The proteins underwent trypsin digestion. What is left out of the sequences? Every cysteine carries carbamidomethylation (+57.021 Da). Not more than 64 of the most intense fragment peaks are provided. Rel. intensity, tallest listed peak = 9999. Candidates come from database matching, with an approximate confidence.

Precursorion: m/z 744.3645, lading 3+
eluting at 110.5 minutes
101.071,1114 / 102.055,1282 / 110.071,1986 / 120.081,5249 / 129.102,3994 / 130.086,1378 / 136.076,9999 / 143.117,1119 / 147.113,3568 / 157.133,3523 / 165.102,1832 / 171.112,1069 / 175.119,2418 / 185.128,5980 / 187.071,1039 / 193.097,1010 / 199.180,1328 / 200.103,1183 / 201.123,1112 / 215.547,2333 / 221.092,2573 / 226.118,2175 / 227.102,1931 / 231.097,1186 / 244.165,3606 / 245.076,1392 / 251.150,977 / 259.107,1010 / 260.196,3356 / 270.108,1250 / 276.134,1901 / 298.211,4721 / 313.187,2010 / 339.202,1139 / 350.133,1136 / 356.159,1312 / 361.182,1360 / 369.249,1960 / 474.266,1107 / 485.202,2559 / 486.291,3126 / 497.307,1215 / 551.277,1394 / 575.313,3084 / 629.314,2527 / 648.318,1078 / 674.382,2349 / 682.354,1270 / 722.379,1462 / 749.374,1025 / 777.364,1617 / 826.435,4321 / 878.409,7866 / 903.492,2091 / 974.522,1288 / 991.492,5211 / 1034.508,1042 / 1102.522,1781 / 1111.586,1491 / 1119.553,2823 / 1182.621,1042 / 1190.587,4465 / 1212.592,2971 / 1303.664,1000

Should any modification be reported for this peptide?
The answer is no.

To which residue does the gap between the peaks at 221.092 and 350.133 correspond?
The peaks are 129.041 apart, matching glutamate (E) with residue mass 129.043.

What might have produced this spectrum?
1. YGETEPQLMAHAPQYISAPK (confidence 0.99)

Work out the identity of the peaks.
136.076 imm(Y), 826.435 y15(2+), 129.102 y1-18, 244.165 y2, 147.113 y1, 221.092 b2, 903.492 y8, 110.071 imm(H), 1111.586 y10, 130.086 y1-17, 974.522 y9, 102.055 imm(E), 497.307 y5-18, 339.202 internal-PQL, 350.133 b3, 101.071 imm(Q), 1182.621 y11, 1034.508 y19(2+), 193.097 a2

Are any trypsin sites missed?
None were missed.

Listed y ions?
y1, y2, y8, y9, y10, y11, y15 and y19.